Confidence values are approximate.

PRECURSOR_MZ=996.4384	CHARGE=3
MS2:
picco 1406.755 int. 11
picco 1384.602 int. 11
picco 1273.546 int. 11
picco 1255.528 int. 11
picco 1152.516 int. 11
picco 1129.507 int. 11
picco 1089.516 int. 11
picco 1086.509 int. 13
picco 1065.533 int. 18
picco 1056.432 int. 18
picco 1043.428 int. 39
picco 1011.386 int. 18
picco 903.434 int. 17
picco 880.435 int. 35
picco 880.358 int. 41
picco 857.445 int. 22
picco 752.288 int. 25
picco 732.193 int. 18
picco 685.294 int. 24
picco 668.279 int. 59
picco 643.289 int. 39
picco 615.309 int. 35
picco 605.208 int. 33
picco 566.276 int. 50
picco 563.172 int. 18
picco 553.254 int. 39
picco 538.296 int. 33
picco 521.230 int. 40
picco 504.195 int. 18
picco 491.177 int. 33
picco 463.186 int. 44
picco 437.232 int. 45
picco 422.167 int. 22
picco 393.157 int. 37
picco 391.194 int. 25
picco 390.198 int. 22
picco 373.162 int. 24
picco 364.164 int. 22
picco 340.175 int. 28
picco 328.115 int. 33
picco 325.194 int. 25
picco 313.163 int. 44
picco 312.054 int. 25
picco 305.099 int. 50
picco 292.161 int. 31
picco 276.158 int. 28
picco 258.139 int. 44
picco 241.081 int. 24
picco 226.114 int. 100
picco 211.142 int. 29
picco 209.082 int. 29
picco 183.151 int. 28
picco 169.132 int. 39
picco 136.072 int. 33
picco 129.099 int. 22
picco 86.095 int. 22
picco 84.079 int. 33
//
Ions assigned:
84.08 imm K-NH3
86.10 imm L/I
136.07 imm Y
258.14 y2-H2O
276.16 y2
373.16 y3-NH3
390.20 y3
553.25 y4
668.28 y5
880.36 y7
1043.43 y8
1056.43 y17-NH3++
1273.55 y21++
Top candidate: DTPQSC[Carbamidomethyl]GLPPIEEYKNDYPDDYNEK
ID confidence: 90%
Share of listed intensity explained: 25%; Bonds covered: 7 of 24; From protein: Glycerol-3-phosphate transporter (glpT, P08194); Order not shown by the fragments: D1-Q4, S5-D17, P19-D20, E24-K25

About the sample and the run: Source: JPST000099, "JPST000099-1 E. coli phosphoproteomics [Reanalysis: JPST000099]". Sample organism: Escherichia coli. Experimental condition: extract: phosphopeptide enrichment. Digestion protease: trypsin. Note that the instrument was TripleTOF 5600.